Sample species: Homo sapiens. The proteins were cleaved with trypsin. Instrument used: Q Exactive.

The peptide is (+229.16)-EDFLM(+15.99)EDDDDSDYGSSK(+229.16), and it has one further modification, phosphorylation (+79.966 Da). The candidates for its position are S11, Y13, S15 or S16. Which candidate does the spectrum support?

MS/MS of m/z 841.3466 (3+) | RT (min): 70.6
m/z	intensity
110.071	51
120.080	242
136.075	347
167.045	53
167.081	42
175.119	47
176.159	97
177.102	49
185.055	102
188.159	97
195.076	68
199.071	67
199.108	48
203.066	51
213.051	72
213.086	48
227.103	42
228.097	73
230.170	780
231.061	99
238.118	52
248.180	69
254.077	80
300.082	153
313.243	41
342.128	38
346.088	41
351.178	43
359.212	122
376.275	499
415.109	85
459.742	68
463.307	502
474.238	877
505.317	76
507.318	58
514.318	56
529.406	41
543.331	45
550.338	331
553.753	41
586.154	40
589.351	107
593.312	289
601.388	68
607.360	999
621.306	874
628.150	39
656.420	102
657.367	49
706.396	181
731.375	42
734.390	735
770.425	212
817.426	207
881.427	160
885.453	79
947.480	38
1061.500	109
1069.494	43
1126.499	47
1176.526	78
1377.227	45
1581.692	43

Modified at S11: (+229.16)-EDFLM(+15.99)EDDDDS(+79.97)DYGSSK(+229.16). Modification at S11 explains y5 at 770.425 and y6 at 885.453; modification at Y13 does not. Checked against y3 at 550.338, y4 at 607.360 and y5 at 770.425: S11 fits, no fit for S15. With the modification on S11 there is a fit to y2 at 463.307, y3 at 550.338 and y4 at 607.360; with it on S16 there is not.

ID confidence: confident, 99%
Peaks accounted for: 120.080 = imm F | 136.075 = imm Y | 203.066 = DD-28 internal | 230.170 = whole tag | 231.061 = DD internal | 346.088 = DDD internal | 359.212 = b1 | 376.275 = y1 | 463.307 = y2 | 474.238 = b2 | 550.338 = y3 | 589.351 = y4-18 | 593.312 = a3 | 607.360 = y4 | 621.306 = b3 | 706.396 = a4 | 734.390 = b4 | 770.425 = y5 | 817.426 = b5-64 | 881.427 = b5 | 885.453 = y6 | 1061.500 = b7-64 | 1069.494 = y8-98 | 1176.526 = b8-64